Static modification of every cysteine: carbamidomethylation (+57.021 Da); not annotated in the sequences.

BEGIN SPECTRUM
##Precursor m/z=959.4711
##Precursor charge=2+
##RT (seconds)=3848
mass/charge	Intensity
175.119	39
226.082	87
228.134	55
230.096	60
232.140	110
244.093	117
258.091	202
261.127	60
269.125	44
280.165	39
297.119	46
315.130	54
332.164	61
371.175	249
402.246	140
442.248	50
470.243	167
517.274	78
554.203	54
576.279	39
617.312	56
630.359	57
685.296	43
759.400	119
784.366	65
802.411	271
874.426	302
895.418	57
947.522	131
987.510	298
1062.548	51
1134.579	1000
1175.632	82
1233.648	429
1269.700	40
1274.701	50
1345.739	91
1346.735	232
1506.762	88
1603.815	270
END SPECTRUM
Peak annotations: 175.119 y1; 232.140 y2; 402.246 y4; 517.274 y5; 630.359 y6; 759.400 y7; 874.426 y8; 987.510 y9; 1134.579 y10; 1233.648 y11; 1346.735 y12; 1506.762 y13; 1603.815 y14; 802.411 y14²⁺; 244.093 b2; 315.130 b3; 685.296 b6; 784.366 b7; 226.082 b2-H2O; 297.119 b3-H2O; 554.203 b5-H2O; 228.134 internal AVG; 230.096 internal PC-CO; 258.091 internal PC; 371.175 internal PCL; 470.243 internal PCLV; 617.312 internal PCLVF
Possible identities:
- ENAPCLVFIDEIDAVGR, very high
Formula: C83H132N22O28S; Mass error: -1.3 ppm; Intensity explained: 86%; From protein: ATP-dependent zinc metalloprotease FtsH 1 (ftsH1, P73179); Location: 301-317; Observed mass: 1916.928 Da; Order not fixed by the main ion series: E1-N2, A14-V15
Probably mixed in: M[Oxidation]LAQLAVLDPAAFSEVVK, 2+, precursor 959.52. Ions: 261.127 b2; 332.164 b3; 947.522 y9; 1062.548 y10; 1175.632 y11; 1274.701 y12; 1345.739 y13

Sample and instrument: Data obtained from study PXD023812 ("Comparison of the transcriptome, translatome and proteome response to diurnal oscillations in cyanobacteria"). The analysed material came from Synechocystis sp. PCC 6803 substr. GT-I. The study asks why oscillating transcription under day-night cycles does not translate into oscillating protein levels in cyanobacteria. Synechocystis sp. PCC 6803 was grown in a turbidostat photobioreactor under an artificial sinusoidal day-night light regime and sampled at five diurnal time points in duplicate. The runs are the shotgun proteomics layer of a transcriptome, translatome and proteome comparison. Digested with trypsin. Note that the data were acquired on Q Exactive HF with HCD fragmentation.